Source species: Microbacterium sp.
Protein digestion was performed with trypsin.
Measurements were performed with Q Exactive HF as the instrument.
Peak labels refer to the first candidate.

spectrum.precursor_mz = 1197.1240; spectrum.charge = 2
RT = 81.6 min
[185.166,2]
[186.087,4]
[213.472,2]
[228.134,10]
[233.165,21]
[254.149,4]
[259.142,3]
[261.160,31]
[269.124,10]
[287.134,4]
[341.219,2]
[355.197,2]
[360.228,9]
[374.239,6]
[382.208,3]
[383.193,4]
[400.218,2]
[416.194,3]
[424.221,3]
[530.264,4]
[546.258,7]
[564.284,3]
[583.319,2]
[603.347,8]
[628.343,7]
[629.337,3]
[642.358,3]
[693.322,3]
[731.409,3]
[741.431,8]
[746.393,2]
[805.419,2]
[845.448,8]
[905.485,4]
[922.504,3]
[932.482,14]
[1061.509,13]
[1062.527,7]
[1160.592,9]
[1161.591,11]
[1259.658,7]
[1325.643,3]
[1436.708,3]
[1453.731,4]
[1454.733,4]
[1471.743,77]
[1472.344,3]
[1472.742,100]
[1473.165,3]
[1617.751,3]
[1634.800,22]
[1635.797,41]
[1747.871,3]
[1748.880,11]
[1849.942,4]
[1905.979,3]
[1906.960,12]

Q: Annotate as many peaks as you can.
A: y3+ +NIK = 374.239, y6+ +GTA = 603.347, y8+ +GA = 731.409, y10+ +GG = 845.448, y11+ +S = 932.482, y12+ +E = 1061.509, y13+ +V = 1160.592, y14+ +V = 1259.658, y16+ +PD = 1471.743, y17+ +Y = 1634.800, y18+ +L = 1747.871, y20+ +GT = 1905.979, b2+ +FL = 261.160, b3+ +V = 360.228, b8+ = 922.504, y16-H2O+ = 1453.731, b6-H2O+ = 628.343, b6-NH3+ = 629.337, b7-H2O+ = 741.431, b8-NH3+ = 905.485, a2+ = 233.165, int QG = 186.087, int VQ = 228.134, int QGT-H2O = 269.124, int QGT = 287.134, int LVQ = 341.219, int QGTL = 400.218, y13+ iso1 = 1161.591, y16-H2O+ iso1 = 1454.733, y16+ iso1 = 1472.742, y17+ iso1 = 1635.797

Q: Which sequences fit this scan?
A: FLVQGTLYPDVVESGGGAGTANIK (prob. 99%)

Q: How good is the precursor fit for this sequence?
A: Expected m/z 1197.1210; deviation +2.5 ppm.

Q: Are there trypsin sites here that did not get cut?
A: It has none.

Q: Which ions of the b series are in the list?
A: b2, b3 and b8.